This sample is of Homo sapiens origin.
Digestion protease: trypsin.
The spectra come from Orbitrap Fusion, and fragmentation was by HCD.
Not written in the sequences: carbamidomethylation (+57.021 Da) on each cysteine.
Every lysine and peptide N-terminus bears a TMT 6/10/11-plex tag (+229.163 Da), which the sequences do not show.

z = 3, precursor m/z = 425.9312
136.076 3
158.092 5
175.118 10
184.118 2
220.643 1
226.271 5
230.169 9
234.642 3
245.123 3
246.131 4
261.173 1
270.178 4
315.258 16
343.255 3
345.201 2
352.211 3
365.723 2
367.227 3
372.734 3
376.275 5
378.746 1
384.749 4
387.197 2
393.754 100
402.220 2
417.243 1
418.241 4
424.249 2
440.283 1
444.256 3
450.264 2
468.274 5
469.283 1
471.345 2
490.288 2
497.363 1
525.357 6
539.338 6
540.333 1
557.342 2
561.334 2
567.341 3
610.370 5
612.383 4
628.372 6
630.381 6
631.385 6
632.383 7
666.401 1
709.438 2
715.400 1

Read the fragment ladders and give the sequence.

A neutral mass of 1274.772 Da follows from the precursor at m/z 425.9312 with charge 3+.

y series | from C-terminus | start H2O + H+ (19.018):
y1 376.275: +357.257 = K(+229.16)
y2 539.338: +163.063 = Y
y3 610.370: +71.032 = A
y4 709.438: +99.068 = V
Step from the final y ion to the whole peptide (MH+): 566.34 = residues left unassigned

b ladder, read from the N-terminal end, beginning with a proton (1.007):
b1 367.227: +366.220 = H with the terminal +229.16
b2 468.274: +101.047 = T
b3 567.341: +99.067 = V
b4 666.401: +99.060 = V
The whole peptide (MH+ - H2O) lies 591.37 above the last b ion, matching residues left unassigned

The peptide in the match is HTVVAYK, at 1274.775 Da by calculation.

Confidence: 99%
Fragment annotation:
imm(Y): 136.08
b1^2+: 184.12
cleaved tag: 230.17
b2^2+: 234.64
y2^2+: 270.18
b1: 367.23
y1: 376.28
a2: 440.28
b2-H2O: 450.26
b2: 468.27
y2: 539.34
b3: 567.34
y3: 610.37
b4: 666.40
y4: 709.44